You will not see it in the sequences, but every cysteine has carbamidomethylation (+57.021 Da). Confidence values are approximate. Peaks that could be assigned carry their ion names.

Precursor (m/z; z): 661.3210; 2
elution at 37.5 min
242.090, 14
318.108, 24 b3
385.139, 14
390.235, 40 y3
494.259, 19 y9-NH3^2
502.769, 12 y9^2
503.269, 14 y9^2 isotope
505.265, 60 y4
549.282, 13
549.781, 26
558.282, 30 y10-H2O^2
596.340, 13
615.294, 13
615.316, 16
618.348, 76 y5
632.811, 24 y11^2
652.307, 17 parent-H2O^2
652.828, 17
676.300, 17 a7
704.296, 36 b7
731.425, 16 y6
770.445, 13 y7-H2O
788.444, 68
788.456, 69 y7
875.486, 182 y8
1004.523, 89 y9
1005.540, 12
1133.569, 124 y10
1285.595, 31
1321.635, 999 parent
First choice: GMEESGLIDKDK
Assignment confidence: secure, 99%
Modifications: none | Mass error: +3.3 ppm | Matched intensity: 89% | Backbone bonds with an ion: 9 of 11 | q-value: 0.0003 | Protein match: Internal (Core) protein (A0A6M4B765) | Position in protein: 339-350 | Measured neutral mass: 1320.627 Da

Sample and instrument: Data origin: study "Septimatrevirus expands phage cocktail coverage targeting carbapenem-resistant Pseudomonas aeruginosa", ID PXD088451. The digestion used trypsin. Run on timsTOF HT.